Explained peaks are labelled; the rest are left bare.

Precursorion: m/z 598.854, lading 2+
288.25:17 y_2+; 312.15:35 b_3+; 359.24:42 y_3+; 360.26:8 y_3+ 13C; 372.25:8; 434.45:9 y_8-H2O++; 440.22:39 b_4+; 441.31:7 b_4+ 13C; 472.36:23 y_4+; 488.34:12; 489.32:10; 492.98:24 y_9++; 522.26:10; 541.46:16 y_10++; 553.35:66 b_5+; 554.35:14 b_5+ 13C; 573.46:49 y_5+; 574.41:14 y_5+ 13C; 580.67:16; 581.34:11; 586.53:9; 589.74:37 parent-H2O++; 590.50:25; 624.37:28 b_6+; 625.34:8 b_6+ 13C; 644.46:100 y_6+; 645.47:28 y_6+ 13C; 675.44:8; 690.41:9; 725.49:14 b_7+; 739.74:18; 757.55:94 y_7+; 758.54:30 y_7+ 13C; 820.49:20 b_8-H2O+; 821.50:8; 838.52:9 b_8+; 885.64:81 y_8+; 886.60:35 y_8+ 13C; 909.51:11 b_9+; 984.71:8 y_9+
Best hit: DPVQLATIAIR
Match probability: 99%
Modified residues: none | Molecular formula: C53H93N15O16 | Protein's organism: Chlamydomonas reinhardtii | Precursor neutral mass: 1195.693 Da

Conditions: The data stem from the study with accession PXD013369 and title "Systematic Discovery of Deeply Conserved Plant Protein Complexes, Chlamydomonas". Material from Chlamydomonas reinhardtii was analysed. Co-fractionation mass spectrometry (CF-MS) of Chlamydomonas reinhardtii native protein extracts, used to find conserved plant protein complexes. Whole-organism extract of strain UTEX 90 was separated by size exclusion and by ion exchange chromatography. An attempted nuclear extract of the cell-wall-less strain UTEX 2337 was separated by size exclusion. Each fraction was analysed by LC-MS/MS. Experimental condition: run type: fraction series; strain: UTEX 2337 (cell wall-less); material: whole cells; extract: nuclear extract (CelLytic PN kit); method: size exclusion fractionation (BioSep-SEC-s4000), Orbitrap Fusion; fraction: 27. Proteins were digested with trypsin. Low-resolution MS/MS; allow 0.5 m/z on fragment masses.